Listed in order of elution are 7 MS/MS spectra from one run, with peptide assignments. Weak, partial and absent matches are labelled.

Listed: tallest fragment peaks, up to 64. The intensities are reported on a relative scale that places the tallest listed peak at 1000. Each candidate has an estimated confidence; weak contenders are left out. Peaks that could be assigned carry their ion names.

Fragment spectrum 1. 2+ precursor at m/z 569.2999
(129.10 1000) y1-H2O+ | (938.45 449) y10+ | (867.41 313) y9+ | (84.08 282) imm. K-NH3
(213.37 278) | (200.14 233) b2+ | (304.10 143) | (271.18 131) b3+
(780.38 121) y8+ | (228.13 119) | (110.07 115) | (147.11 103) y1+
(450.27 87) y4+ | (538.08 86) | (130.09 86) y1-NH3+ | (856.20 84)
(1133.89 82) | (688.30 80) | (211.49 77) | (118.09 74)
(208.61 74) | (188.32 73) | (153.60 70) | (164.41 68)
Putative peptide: AKASGASDGFVK
Probability correct: 90%
Calculated monoisotopic mass: 1136.5826 Da; Precursor error: +2.3 ppm; Bond coverage: 5 of 11

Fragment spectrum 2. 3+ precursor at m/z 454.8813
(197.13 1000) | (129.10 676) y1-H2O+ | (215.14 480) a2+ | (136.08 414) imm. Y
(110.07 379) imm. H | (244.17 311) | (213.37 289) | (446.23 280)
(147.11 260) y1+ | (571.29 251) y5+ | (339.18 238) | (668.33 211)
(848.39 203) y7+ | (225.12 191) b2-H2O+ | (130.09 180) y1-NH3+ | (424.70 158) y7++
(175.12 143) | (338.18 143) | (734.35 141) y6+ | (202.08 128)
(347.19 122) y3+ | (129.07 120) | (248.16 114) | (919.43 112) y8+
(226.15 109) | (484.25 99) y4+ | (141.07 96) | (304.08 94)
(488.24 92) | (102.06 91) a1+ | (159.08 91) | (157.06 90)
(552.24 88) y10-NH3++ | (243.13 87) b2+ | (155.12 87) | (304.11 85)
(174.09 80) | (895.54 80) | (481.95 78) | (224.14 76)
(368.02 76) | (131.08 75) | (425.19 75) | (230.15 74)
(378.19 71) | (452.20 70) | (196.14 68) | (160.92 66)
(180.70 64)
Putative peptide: ELNSANYSHAEK
Probability correct: 99%
Calculated monoisotopic mass: 1361.6212 Da; Precursor error: +0.7 ppm; Bond coverage: 8 of 11

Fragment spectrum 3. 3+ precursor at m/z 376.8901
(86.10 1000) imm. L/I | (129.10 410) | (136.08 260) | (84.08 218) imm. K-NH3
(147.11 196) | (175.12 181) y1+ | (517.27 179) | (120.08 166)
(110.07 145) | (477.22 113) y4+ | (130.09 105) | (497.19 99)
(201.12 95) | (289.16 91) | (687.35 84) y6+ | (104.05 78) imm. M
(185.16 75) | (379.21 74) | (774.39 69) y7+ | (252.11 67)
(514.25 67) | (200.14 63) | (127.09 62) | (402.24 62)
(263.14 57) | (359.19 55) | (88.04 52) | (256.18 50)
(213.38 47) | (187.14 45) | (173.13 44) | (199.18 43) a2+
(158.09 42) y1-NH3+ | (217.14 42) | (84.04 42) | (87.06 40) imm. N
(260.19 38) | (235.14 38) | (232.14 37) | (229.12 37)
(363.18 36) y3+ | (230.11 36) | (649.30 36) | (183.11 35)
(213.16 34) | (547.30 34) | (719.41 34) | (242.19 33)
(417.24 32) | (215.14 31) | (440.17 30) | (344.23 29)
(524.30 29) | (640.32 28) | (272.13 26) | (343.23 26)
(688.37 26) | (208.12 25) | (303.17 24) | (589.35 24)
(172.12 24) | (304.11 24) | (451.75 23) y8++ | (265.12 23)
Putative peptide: ILKSPINGMR
Probability correct: 85%
Close rivals: none of these 15%
Calculated monoisotopic mass: 1127.6485 Da; Precursor error: -0.0 ppm; Bond coverage: 6 of 9

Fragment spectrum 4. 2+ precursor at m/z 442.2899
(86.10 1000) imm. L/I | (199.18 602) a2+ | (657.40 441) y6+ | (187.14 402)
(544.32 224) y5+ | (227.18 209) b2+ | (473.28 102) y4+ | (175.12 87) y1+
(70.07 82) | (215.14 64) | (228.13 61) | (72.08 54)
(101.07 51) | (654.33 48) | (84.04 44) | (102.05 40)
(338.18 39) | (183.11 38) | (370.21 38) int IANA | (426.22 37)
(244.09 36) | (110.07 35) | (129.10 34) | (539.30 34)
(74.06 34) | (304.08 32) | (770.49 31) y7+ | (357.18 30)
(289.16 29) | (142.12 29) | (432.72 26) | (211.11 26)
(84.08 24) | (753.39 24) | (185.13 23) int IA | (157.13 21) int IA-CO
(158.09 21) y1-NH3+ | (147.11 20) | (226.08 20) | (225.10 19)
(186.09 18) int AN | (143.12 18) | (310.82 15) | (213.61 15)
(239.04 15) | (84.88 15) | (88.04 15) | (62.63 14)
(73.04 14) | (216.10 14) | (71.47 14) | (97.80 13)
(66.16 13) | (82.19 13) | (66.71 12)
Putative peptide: LIIANAIR
Probability correct: 85%
Close rivals: none of these 15%
Calculated monoisotopic mass: 882.5651 Da; Precursor error: +0.2 ppm; Bond coverage: 5 of 7
Probably co-isolated: TILNEVDLHNR [z=3] - b2+ 215.14, y2+ 289.16, y3+ 426.22, y4+ 539.30, y5+ 654.33, y6+ 753.39

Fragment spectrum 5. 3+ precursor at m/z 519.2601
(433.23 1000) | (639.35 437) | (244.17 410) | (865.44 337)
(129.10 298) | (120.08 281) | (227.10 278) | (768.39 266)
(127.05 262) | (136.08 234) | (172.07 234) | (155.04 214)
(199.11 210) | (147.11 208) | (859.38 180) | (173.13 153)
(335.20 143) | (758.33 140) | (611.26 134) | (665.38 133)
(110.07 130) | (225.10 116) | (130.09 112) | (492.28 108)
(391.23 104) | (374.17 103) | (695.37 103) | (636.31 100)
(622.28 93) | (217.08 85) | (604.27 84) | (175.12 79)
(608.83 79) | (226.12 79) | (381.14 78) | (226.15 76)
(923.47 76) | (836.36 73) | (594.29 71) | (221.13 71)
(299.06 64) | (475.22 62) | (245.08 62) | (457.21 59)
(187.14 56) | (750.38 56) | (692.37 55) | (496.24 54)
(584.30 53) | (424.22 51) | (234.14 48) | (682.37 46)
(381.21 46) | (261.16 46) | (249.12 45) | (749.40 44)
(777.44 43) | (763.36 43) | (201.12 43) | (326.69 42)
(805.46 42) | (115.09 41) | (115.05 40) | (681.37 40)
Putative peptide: no peptide assigned

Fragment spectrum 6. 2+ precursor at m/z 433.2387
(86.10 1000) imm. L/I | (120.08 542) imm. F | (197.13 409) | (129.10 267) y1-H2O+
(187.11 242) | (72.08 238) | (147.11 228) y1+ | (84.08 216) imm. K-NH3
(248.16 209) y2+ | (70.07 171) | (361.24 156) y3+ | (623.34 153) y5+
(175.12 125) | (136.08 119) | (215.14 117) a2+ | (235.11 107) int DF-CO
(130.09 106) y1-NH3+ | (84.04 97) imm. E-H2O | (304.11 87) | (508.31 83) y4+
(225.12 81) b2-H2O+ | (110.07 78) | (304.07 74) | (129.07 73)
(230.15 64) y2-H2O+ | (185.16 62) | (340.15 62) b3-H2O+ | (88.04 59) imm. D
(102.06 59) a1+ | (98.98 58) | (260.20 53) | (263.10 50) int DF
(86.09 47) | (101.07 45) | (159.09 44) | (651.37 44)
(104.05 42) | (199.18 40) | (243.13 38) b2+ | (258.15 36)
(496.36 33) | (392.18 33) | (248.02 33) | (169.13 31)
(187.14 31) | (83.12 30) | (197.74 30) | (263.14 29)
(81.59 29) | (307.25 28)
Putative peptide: EIDFLTK
Probability correct: 95%
Calculated monoisotopic mass: 864.4593 Da; Precursor error: +4.1 ppm; Bond coverage: 5 of 6

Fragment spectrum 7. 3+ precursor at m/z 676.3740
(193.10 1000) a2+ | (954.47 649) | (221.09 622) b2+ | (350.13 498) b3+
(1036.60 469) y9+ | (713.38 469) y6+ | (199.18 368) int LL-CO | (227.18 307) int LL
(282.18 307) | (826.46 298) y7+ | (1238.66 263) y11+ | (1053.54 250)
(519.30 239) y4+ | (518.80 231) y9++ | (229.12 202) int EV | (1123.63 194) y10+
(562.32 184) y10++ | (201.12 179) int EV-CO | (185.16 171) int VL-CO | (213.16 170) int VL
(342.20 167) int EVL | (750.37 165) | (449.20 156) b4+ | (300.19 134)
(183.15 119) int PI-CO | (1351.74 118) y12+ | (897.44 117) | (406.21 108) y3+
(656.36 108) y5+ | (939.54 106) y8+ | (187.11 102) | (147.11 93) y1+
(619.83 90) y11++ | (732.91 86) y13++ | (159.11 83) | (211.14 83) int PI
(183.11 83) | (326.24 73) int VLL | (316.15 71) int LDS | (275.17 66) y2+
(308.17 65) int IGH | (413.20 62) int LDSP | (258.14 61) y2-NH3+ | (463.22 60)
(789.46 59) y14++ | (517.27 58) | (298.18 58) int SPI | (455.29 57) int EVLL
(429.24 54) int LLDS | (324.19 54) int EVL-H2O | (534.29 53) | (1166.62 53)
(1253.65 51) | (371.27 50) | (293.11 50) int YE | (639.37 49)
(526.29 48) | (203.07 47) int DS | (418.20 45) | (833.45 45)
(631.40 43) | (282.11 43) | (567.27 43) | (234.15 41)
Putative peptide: GYEVLLLDSPIIGHLMQK via the M+1 peak
Probability correct: 90%
Calculated monoisotopic mass: 2025.0969 Da; Bond coverage: 16 of 17
Probably co-isolated: VSLVGFGSWSVSK [z=2] - b2+ 187.11, y2+ 234.15, b3+ 300.19, y7+ 750.37, y8+ 897.44, y9+ 954.47, y10+ 1053.54, y11+ 1166.62, y12+ 1253.65

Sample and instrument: The sample was prepared from Maribacter sp. MAR_2009_72. Recorded for this sample: strain: MAR_2009_72 (DSM 29384); material: cells; medium: HaHa_100V with 0.3 g/L casamino acids; treatment: galactose; dose: 2 g/L; time: harvest at OD600 0.25. Peptides were generated by digestion with trypsin. Setup: Q Exactive HF, HCD.